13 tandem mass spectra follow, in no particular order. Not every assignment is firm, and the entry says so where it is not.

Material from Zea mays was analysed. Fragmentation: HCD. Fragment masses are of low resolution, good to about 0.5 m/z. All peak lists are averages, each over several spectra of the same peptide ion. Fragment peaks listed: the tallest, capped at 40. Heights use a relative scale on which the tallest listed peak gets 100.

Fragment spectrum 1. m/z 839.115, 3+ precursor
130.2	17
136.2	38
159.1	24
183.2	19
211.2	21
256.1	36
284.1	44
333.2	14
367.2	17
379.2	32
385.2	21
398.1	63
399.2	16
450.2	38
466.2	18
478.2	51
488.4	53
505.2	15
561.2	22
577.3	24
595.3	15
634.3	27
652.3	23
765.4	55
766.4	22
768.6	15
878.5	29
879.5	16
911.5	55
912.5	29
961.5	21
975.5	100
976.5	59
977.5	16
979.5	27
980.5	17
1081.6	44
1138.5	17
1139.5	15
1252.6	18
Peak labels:
136.2 → Imm-Y
159.1 → Imm-W
333.2 → y2
379.2 → b4-H2O
478.2 → b5-H2O
488.4 → y8^2
505.2 → y4
577.3 → b6-H2O
595.3 → b6
634.3 → b7-H2O or y5-H2O
652.3 → y5 or b7
765.4 → y6 or b8
878.5 → y7 or b9
975.5 → y8
976.5 → y8 13C
979.5 → b10
980.5 → b10 13C
1138.5 → y9
Match: EPIGVVGLITPWN(+0.98)YPLLM(+15.99)ATWK (probable, 90%)

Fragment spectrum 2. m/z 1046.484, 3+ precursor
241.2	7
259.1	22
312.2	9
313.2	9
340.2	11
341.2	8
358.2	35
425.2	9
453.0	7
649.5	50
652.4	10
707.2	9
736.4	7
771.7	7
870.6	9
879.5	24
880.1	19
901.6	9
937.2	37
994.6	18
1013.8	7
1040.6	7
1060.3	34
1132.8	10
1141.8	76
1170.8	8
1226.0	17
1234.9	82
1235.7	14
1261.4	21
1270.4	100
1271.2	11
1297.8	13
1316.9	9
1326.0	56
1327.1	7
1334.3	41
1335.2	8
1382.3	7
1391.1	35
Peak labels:
241.2 → b2-H2O
259.1 → b2
340.2 → b3-H2O
358.2 → b3
649.5 → y10^2
652.4 → b6-H2O
707.2 → y17^3 or y11^2
771.7 → y12^2
870.6 → b21^3 or y14-H2O^2
879.5 → y14^2
937.2 → y15^2
994.6 → y16^2
1013.8 → y8
1040.6 → precursor-H2O^3
1060.3 → y17^2
1141.8 → y18^2
1226.0 → y19-NH3^2 or y19-H2O^2
1234.9 → y19^2
1261.4 → y20-H2O^2 or y20-NH3^2
1270.4 → y20^2
1297.8 → y10
1334.3 → y21^2
1391.1 → y22^2
Match: EEVIQAWYMDDSEEDQRLPHHREPK (confident, 99%)

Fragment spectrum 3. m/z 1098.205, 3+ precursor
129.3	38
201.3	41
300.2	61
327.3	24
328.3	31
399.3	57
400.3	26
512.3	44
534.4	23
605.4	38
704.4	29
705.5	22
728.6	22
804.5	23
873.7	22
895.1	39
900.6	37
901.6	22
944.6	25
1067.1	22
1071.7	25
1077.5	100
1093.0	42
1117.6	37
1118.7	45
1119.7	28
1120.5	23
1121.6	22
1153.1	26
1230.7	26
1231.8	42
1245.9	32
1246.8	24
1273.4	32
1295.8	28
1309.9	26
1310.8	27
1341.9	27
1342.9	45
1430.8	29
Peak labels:
201.3 → a2
300.2 → b3
399.3 → b4
512.3 → b5
534.4 → y5
605.4 → y6
704.4 → y7
895.1 → y25^3
1117.6 → y11
1153.1 → b21^2
1230.7 → y12
1245.9 → b23^2
1273.4 → y24^2
1341.9 → y25^2
1430.8 → b27^2
Match: DLAVLVHDQ(+0.98)GAM(+15.99)IDDIDSHIENAVVATSQAK (possible, 60%); else DLAVLVHDQGAM(+15.99)IDDIDSHIEN(+0.98)AVVATSQAK (unlikely, 25%)

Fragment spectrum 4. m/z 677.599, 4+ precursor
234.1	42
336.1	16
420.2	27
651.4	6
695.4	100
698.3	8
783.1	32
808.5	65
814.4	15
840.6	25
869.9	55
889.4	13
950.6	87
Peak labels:
234.1 → y2
420.2 → y3
695.4 → b6
783.1 → y13^2
808.5 → b7
840.6 → y14^2
889.4 → b16-NH3^2
950.6 → y16^2
Match: C(+57.02)VKPPIIYGDVSRPNPM(+15.99)TVFWSK (probable, 90%)

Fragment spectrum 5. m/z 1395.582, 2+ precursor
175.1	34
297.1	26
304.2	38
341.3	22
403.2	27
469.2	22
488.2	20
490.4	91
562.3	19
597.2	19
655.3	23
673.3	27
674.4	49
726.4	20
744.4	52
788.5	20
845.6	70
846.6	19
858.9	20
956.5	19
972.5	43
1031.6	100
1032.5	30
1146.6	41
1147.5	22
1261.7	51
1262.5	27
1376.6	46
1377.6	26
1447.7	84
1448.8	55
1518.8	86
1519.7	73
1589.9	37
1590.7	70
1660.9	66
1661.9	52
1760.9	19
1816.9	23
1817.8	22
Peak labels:
175.1 → y1
304.2 → y2
341.3 → b4-H2O
403.2 → y3
488.2 → b5
490.4 → y4
655.3 → b7-H2O
673.3 → b7
674.4 → y6
726.4 → b8-H2O
744.4 → b8
788.5 → y7
845.6 → y8
846.6 → y8 13C
956.5 → y9-H2O or b10-H2O
1031.6 → y10
1032.5 → y10 13C
1146.6 → y11
1147.5 → y11 13C
1261.7 → y12
1262.5 → y12 13C
1376.6 → y13
1377.6 → y13 13C
1447.7 → y14
1448.8 → y14 13C
1518.8 → y15
1519.7 → y15 13C
1589.9 → y16
1660.9 → y17
1661.9 → y17 13C
1816.9 → y19
1817.8 → y19 13C
Match: DGGEEGQAN(+0.98)N(+0.98)GVAAAADDDGEGNALSVER (likely, 80%); else DGGEEGQANN(+0.98)GVAAAADDDGEGN(+0.98)ALSVER (unlikely, 15%)

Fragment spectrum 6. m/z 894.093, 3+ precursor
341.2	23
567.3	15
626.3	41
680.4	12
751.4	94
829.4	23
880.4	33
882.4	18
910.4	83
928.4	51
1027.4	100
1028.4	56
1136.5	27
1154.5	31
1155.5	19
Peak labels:
567.3 → y5
751.4 → y7
829.4 → b7
880.4 → y8
910.4 → b8-H2O
928.4 → b8
1027.4 → y9
1028.4 → y9 13C
1136.5 → b10-H2O
1154.5 → b10
1155.5 → b10 13C
Match: AYHEQLSVPEITN(+0.98)AVFEPSSMMAK (probable, 90%)

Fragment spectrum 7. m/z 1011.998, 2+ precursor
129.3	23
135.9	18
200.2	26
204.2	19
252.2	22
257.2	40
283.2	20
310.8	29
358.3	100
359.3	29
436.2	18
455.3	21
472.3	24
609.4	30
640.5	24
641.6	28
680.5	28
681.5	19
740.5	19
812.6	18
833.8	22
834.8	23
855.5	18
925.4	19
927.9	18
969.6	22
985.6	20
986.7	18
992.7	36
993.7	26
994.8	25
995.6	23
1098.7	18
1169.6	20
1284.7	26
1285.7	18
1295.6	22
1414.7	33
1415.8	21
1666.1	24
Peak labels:
200.2 → b2
204.2 → y2
257.2 → b3
358.3 → y4
359.3 → y4 13C
455.3 → y5-H2O
640.5 → b6
834.8 → y15^2
925.4 → y9
985.6 → b9
1098.7 → b10
1169.6 → y11
1284.7 → y12
1285.7 → y12 13C
Match: AQGVFHVDMIMLAHN(+0.98)PGGK (confident, 98%)

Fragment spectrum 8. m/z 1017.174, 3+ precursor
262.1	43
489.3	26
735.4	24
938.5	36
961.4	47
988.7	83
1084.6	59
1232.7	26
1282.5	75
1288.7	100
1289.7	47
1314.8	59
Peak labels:
262.1 → y2
735.4 → y6-H2O
961.4 → b9
988.7 → y18^2
1084.6 → y9
1232.7 → a12
1288.7 → y11
1289.7 → y11 13C
Match: APAAIM(+15.99)YNILGEDEGEAGFFLAHQLISR (possible, 60%); else other (possible, 40%)

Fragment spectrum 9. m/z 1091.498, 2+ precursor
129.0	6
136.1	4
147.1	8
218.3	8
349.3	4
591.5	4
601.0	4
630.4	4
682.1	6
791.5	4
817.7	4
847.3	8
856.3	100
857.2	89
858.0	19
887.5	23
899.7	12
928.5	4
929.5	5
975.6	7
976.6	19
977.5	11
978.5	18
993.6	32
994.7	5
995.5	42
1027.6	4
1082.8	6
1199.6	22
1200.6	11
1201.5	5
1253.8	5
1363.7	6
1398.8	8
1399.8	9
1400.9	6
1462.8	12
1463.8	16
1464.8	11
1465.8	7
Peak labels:
147.1 → y1
349.3 → b4-H2O
791.5 → y7
847.3 → b17^2
856.3 → y16-H2O^2
887.5 → b18-H2O^2
899.7 → y17-H2O^2
928.5 → y8
929.5 → b10
1027.6 → y9
1082.8 → precursor-H2O^2
1253.8 → y11
1363.7 → a14
Match: AGHTSDDGSTPEVHSTIVDEK (probable, 90%)

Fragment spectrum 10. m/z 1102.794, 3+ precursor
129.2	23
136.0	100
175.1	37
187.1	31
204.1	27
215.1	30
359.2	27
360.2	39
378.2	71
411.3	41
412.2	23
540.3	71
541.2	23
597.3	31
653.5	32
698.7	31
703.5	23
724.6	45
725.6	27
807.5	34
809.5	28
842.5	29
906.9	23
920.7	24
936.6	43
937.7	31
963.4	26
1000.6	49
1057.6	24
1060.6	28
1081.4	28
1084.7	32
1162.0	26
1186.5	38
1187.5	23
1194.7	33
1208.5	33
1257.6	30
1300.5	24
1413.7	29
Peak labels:
136.0 → Imm-Y
175.1 → y1
187.1 → a2
215.1 → b2
360.2 → b3-H2O
378.2 → b3
411.3 → y3
540.3 → y4
541.2 → y4 13C
653.5 → y5
724.6 → y6
725.6 → y6 13C
809.5 → y13^2
1000.6 → y8
1057.6 → b9
1186.5 → b10
1187.5 → b10 13C
1413.7 → b12
Match: DVYVEDAQHEINEM(+15.99)DDEEQ(+0.98)EM(+15.99)AIEHVR (possible, 40%); else DVYVEDAQHEIN(+0.98)EM(+15.99)DDEEQEM(+15.99)AIEHVR (unlikely, 30%); else DVYVEDAQ(+0.98)HEINEM(+15.99)DDEEQEM(+15.99)AIEHVR (unlikely, 25%)

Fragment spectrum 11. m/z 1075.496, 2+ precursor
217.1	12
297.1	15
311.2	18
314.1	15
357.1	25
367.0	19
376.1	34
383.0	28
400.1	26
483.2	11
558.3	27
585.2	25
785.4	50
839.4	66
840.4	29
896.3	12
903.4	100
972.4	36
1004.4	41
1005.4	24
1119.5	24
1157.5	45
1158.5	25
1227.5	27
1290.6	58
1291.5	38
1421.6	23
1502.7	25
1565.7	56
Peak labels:
376.1 → y3
383.0 → b4-H2O
585.2 → b6
903.4 → y8
1004.4 → y9
1005.4 → y9 13C
1119.5 → y10
1290.6 → y12
1291.5 → y12 13C
1421.6 → y13
1565.7 → y15
Match: DGVEALGSMGNDTPLAVM(+15.99)SNR (probable, 90%)

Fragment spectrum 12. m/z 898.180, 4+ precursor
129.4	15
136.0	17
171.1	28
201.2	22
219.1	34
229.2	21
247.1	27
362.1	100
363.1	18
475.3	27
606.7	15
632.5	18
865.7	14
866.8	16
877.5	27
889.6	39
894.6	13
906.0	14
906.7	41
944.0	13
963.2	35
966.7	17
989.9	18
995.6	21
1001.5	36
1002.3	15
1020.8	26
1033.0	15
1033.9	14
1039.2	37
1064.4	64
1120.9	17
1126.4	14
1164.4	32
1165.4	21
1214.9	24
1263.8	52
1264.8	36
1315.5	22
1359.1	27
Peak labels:
219.1 → a2
229.2 → b2-H2O
247.1 → b2
362.1 → b3
363.1 → b3 13C
475.3 → b4
632.5 → y12^2
865.7 → y8
906.7 → y26^3
963.2 → y28^3
966.7 → y9
1001.5 → y29^3
1039.2 → y30^3
1064.4 → y20^2
1120.9 → y21^2
1164.4 → b22^2 or y22^2
1263.8 → y12
1264.8 → y12 13C
1315.5 → y25^2
1359.1 → y26^2
Match: DMDLLDGLSSNTSISGHEN(+0.98)TTHPSITAFQSATLK (likely, 65%); else DMDLLDGLSSN(+0.98)TSISGHENTTHPSITAFQSATLK (unlikely, 20%); else other (unlikely, 15%)

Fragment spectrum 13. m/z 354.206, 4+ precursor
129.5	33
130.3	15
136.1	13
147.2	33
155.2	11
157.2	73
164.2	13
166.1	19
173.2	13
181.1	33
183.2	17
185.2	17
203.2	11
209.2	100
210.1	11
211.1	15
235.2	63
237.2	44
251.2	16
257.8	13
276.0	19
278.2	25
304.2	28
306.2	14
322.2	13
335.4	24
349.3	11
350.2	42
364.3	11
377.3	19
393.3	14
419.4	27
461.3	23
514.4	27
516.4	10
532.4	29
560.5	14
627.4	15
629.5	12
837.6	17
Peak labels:
147.2 → y1
157.2 → a2
185.2 → b2
257.8 → y4^2
278.2 → y2
377.3 → y3
419.4 → y7^2
514.4 → y4
627.4 → y5
837.6 → y7
Match: ALSPHAPLIHVMK (confident, 99%)